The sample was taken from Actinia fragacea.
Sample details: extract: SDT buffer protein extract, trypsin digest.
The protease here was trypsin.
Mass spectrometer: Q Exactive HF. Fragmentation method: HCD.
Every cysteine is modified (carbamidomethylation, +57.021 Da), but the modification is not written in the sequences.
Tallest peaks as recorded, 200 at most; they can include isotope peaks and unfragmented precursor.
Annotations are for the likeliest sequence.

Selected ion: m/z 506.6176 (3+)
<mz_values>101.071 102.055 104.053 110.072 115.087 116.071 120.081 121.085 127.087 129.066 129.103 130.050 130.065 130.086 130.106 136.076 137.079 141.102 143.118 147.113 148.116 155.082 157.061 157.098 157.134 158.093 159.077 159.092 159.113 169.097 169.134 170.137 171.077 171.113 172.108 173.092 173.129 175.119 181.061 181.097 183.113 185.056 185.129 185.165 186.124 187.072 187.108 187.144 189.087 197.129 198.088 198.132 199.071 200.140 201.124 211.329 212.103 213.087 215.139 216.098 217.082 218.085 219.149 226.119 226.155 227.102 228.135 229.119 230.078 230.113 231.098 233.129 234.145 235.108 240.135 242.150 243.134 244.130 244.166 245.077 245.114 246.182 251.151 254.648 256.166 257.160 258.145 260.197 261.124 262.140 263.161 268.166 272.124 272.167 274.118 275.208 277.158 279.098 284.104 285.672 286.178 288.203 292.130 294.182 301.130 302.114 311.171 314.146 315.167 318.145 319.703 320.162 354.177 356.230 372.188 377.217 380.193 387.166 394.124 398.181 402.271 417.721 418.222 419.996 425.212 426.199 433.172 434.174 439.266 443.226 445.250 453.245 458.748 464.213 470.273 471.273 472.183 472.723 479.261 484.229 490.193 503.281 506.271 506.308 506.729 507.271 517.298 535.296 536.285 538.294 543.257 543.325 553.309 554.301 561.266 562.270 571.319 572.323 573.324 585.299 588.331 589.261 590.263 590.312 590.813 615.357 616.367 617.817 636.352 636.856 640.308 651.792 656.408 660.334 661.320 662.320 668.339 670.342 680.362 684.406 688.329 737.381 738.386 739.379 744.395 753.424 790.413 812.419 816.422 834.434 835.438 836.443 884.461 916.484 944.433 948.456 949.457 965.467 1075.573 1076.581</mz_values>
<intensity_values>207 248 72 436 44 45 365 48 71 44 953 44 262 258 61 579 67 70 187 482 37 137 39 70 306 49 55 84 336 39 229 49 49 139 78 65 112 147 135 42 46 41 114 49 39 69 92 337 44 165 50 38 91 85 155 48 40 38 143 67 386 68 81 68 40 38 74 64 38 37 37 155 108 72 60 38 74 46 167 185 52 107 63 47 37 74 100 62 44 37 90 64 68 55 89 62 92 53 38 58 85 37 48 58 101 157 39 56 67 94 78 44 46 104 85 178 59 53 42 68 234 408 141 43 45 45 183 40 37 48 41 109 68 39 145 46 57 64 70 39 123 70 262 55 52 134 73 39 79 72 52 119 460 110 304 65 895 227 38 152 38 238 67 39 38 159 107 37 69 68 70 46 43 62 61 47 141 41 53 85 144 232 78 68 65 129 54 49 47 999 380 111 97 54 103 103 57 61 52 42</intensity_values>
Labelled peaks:
b3-H2O 2+: 120.081
y1-H2O: 129.103
y1-NH3: 130.086
Imm-Y: 136.076
Imm-Y 13C: 137.079
y1: 147.113
y1 13C: 148.116
y3 2+: 173.129
b2-NH3: 183.113
b2: 200.140
int(AGV): 228.135
b3-NH3: 240.135
y2: 246.182
int(GVV): 256.166
b3: 257.160
int(IPG): 268.166
int(DGV): 272.124
b6-H2O 2+: 277.158
int(VNT): 315.167
int(PGY): 318.145
b4: 356.230
int(GVNT): 372.188
y4: 402.271
y8 2+: 417.721
y8 2+ 13C: 418.222
int(PGYD): 433.172
int(PGYD) 13C: 434.174
b5-NH3: 453.245
b5: 470.273
b5 13C: 471.273
int(PGYDG): 490.193
y5: 517.298
a6: 543.325
b6-H2O: 553.309
b6: 571.319
b6 13C: 572.323
b6 13C2: 573.324
int(PGYDGV): 589.261
int(PGYDGV) 13C: 590.263
a7: 656.408
y6: 680.362
b7: 684.406
y7: 737.381
y7 13C: 738.386
y8-H2O: 816.422
y8: 834.434
y8 13C: 835.438
y8 13C2: 836.443
Ranked matches: {"KAGVNTIPGYDGVVK": "very high, 99%"}
Modified residues: none; Error: +4.0 ppm; Matched intensity: 42%; From protein: Propionyl-CoA carboxylase alpha chain, mitochondrial (LOC116286391, A0A6P8GWY6); Protein positions: 170-184; Neutral mass: 1516.831 Da